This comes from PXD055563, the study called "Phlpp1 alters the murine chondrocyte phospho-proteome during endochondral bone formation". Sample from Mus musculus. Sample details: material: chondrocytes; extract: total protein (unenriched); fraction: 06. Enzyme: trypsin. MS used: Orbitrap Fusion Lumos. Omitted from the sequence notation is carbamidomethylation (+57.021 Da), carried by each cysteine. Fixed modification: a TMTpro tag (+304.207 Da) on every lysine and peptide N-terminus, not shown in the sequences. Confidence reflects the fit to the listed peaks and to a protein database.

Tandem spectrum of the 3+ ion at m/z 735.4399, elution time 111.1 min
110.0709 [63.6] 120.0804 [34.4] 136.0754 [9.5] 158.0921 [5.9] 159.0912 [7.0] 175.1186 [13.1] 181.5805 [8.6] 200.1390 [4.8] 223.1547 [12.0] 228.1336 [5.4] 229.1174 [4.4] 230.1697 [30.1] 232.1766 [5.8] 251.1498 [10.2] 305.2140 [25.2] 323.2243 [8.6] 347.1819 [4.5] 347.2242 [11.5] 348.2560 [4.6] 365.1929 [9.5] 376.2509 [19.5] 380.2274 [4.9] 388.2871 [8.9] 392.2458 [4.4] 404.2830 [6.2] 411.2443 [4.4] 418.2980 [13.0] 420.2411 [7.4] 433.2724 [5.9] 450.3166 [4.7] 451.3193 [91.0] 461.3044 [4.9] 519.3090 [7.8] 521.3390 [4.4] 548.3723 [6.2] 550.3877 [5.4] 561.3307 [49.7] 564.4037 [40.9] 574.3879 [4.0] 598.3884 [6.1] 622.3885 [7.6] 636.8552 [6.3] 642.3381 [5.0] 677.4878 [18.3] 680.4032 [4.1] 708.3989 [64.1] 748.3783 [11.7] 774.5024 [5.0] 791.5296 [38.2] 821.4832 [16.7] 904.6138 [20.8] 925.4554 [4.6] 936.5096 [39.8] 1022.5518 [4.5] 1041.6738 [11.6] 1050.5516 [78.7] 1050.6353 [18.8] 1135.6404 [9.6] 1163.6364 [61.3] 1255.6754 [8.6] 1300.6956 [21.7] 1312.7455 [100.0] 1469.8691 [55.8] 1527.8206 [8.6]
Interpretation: AGQFLDNIHINLLK, secure
Mods: only the fixed ones | Theoretical neutral mass: 2203.2974 Da | Matched intensity: 66% | Bonds covered: 13 of 13 | Taxon: Mus musculus | Precursor neutral mass: 2203.298 Da
Fragment assignments: 110.0709 -> imm H | 120.0804 -> imm F | 200.1390 -> NI-CO internal | 223.1547 -> IH-CO internal | 228.1336 -> NI internal | 229.1174 -> LD internal | 251.1498 -> IH internal | 305.2140 -> tag ion | 348.2560 -> a1 | 365.1929 -> NIH internal | 376.2509 -> b1 | 433.2724 -> b2 | 451.3193 -> y1 | 521.3390 -> y6^2 | 561.3307 -> b3 | 564.4037 -> y2 | 642.3381 -> b9-NH3^2 | 677.4878 -> y3 | 680.4032 -> a4 | 708.3989 -> b4 | 774.5024 -> y4-NH3 | 791.5296 -> y4 | 821.4832 -> b5 | 904.6138 -> y5 | 936.5096 -> b6 | 1022.5518 -> a7 | 1041.6738 -> y6 | 1050.5516 -> b7 | 1135.6404 -> a8 | 1163.6364 -> b8 | 1300.6956 -> b9 | 1527.8206 -> b11